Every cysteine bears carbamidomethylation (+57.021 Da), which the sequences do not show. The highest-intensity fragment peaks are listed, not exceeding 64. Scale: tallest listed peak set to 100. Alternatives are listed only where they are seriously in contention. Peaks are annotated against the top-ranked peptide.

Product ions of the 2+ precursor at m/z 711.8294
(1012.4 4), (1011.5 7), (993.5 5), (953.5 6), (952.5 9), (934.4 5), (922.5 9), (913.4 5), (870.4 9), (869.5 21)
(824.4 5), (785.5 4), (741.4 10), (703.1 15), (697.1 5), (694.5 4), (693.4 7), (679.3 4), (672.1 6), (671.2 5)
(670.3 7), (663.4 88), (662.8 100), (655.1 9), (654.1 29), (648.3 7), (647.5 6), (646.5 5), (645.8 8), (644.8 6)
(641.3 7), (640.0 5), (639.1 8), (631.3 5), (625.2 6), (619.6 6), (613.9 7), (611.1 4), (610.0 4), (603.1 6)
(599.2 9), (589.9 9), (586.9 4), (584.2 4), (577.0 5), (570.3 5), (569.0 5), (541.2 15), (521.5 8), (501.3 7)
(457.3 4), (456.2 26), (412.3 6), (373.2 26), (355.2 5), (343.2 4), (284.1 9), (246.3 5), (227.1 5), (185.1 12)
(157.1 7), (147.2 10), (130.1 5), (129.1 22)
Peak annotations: y1-H2O 129.1, y1 147.2, b4-H3PO4 412.3, b6-H3PO4 570.3, b10-H3PO4++ 589.9, y4 599.2, p-H3PO4++ 662.8, p-H2O++ 703.1, y7 913.4, b8-NH3 993.5
Likeliest peptide: KT[Phospho]AEASRWHEK (toss-up); KTAEAS[Phospho]RWHEK (toss-up)
Too few site-determining ions to place the modification firmly.
Organism: Homo sapiens | Observed mass: 1421.644 Da

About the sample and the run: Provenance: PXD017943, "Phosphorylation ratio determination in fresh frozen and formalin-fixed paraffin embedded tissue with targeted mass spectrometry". Sample species: Homo sapiens. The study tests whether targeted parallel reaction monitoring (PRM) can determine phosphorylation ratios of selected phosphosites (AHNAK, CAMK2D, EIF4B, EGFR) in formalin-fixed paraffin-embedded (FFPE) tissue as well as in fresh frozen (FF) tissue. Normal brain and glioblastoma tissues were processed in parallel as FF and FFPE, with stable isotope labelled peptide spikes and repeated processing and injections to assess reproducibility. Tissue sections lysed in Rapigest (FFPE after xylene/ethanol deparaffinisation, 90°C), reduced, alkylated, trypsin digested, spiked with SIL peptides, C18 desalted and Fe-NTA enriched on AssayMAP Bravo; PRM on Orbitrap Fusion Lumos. The peptides were measured on Orbitrap Fusion Lumos. Fragments were measured at unit resolution, so match them within 0.5 m/z.